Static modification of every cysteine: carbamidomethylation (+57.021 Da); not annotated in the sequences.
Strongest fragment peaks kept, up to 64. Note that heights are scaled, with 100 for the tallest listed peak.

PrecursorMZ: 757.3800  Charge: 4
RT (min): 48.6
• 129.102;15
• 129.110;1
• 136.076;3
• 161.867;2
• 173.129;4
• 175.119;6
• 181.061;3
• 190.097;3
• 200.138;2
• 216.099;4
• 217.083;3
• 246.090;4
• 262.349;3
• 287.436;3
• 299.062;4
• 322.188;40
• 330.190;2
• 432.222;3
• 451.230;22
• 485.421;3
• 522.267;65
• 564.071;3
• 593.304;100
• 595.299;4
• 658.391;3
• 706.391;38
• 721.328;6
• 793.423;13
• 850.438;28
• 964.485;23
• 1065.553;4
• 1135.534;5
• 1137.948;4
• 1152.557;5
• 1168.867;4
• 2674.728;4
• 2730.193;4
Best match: KFNILGTHTKVMNMEESTNGSLAAEFR picked at isotope +1
Probability correct: 85%
Modified residues: none | Calculated mass: 3024.4797 Da | Cleavages seen: 10 of 26 | Protein match: Signal transducer and activator of transcription 1-alpha/beta (STAT1, P42224) | Position in protein: 379-405 | Organism: Homo sapiens | Neutral mass: 3025.491 Da (M+1 peak)
Peak labels: 175.119 = y1, 216.099 = internal TN, 217.083 = internal ES, 246.090 = internal MN, 322.188 = y2, 451.230 = y3, 522.267 = y4, 593.304 = y5, 706.391 = y6, 793.423 = y7, 850.438 = y8, 964.485 = y9, 1135.534 = y11-NH3, 1152.557 = y11

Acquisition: organism=Homo sapiens. Proteins were proteolysed with trypsin. Fragmentation type: HCD.